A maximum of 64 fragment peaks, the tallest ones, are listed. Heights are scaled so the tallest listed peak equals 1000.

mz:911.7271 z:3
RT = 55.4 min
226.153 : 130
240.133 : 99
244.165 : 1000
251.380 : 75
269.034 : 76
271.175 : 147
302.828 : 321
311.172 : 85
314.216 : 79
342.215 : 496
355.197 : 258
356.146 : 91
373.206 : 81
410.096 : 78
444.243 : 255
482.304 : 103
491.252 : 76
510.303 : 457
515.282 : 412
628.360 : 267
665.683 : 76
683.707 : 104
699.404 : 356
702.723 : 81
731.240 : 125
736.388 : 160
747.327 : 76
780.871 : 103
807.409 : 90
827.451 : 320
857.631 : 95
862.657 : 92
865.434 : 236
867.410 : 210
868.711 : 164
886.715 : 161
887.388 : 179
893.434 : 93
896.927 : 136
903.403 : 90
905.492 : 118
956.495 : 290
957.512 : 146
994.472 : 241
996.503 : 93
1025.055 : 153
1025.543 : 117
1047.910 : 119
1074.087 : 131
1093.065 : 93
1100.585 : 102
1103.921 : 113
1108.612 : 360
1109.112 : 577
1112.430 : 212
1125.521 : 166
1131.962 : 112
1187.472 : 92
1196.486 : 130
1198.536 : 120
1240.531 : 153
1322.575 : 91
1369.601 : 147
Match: KAAAPAPEEEMDEC[Glutathione]EQALAAEPK, probability 90%
Chemical formula: C111H177N29O45S3
Theoretical neutral mass: 2732.1615 Da
From protein: Elongation factor 1-gamma (Eef1g, Q9D8N0)
Residues: 253-275
Protein's organism: Mus musculus
Neutral mass: 2732.159 Da
Order not fixed by the main ion series: K1-A3, P5-A6, P7-E8, P22-K23
Ions assigned:
226.153	y2-H2O
240.133	int AAP
244.165	y2
271.175	b3
311.172	int AAAP
314.216	a4
342.215	b4
355.197	y3-H2O
356.146	int PEE
373.206	y3
444.243	y4
482.304	a6
510.303	b6
515.282	y5
628.360	y6
699.404	y7
736.388	b8
747.327	y11^2
827.451	y8
865.434	b9
956.495	y9
994.472	b10
1103.921	y17-NH3^2
1112.430	y17^2
1125.521	b11
1187.472	y19-H2O^2
1196.486	y19^2
1240.531	b12
1369.601	b13

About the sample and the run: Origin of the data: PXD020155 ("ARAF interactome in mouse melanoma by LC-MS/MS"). The sample was prepared from Mus musculus. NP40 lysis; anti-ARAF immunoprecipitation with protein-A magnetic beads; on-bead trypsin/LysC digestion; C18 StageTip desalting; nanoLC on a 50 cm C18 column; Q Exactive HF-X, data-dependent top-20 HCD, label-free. The peptides come from proteins digested with trypsin. Which instrument and fragmentation? Q Exactive HF-X and HCD.